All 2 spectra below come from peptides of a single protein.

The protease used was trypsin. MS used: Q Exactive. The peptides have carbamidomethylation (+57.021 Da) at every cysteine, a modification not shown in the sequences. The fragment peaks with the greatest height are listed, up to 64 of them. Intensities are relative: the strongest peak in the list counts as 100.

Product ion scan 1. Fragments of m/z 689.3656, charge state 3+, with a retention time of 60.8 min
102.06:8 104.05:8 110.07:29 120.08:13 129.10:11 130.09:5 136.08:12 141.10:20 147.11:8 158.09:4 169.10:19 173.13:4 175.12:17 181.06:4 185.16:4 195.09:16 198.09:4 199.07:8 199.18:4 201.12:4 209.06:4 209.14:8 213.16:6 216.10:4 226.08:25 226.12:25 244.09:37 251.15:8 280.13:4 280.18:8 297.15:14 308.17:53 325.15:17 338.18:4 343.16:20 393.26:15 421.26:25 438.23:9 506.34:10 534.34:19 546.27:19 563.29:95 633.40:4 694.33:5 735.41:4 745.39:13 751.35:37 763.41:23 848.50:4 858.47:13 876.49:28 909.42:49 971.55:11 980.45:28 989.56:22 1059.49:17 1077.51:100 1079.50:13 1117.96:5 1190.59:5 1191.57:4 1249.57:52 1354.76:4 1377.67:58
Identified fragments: 175.12: y1 +R; 338.18: y2 +Y; 563.29: y4 +PQ; 694.33: y5 +M; 751.35: y6 +G; 909.42: y8 +GT; 980.45: y9 +A; 1077.51: y10 +P; 1190.59: y11 +I; 244.09: b2 +EN; 343.16: b3 +V; 763.41: b7; 876.49: b8 +L; 989.56: b9 +I; 158.09: y1-NH3; 546.27: y4-NH3; 1059.49: y10-H2O; 226.08: b2-H2O; 325.15: b3-H2O; 438.23: b4-H2O; 745.39: b7-H2O; 858.47: b8-H2O; 971.55: b9-H2O; 1354.76: b14-H2O; 102.06: a1; 216.10: a2; 735.41: a7; 848.50: a8; 141.10: int. PA-CO; 169.10: int. PA; 185.16: int. VI-CO; 195.09: int. GH; 213.16: int. VI; 226.12: int. PQ; 251.15: int. HL; 308.17: int. IGH; 421.26: int. IIGH; 104.05: M immonium; 110.07: H immonium; 136.08: Y immonium
Potential peptides:
* ENVIIGHLIPAGTGMPQYR	very strong, 99%

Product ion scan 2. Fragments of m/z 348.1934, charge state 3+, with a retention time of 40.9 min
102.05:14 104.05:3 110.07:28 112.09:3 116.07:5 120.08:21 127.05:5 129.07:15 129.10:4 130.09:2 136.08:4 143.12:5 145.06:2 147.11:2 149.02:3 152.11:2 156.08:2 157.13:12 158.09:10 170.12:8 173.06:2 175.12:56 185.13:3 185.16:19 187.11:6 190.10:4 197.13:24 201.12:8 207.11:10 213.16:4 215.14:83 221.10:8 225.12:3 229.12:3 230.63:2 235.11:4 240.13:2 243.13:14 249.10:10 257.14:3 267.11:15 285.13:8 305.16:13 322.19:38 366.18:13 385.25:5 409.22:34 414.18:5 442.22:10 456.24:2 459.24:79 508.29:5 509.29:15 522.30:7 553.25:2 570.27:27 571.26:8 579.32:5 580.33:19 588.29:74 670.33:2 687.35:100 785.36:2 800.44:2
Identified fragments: 175.12: y1 +R; 322.19: y2 +F; 459.24: y3 +H; 588.29: y4 +E; 687.35: y5 +V; 800.44: y6 +I; 243.13: b2 +IE; 158.09: y1-NH3; 305.16: y2-NH3; 442.22: y3-NH3; 570.27: y4-H2O; 571.26: y4-NH3; 670.33: y5-NH3; 456.24: y7-H2O++; 225.12: b2-H2O; 215.14: a2; 185.16: int. IV-CO; 201.12: int. VE-CO; 213.16: int. IV; 229.12: int. VE; 249.10: int. EH-H2O; 257.14: int. HF-CO; 267.11: int. EH; 285.13: int. HF; 366.18: int. VEH; 414.18: int. EHF; 102.05: E immonium; 110.07: H immonium; 112.09: R-NH3 immonium; 120.08: F immonium
Potential peptides:
* IEIVEHFR	very strong, 99%

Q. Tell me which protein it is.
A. DNA-directed RNA polymerase subunit beta' (rpoC, A0AA87NRH8, Treponema medium).

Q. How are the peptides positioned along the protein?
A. IEIVEHFR (210-217), ENVIIGHLIPAGTGMPQYR (1350-1368).

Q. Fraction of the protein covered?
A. Covered: 27 of 1444 residues = 2%.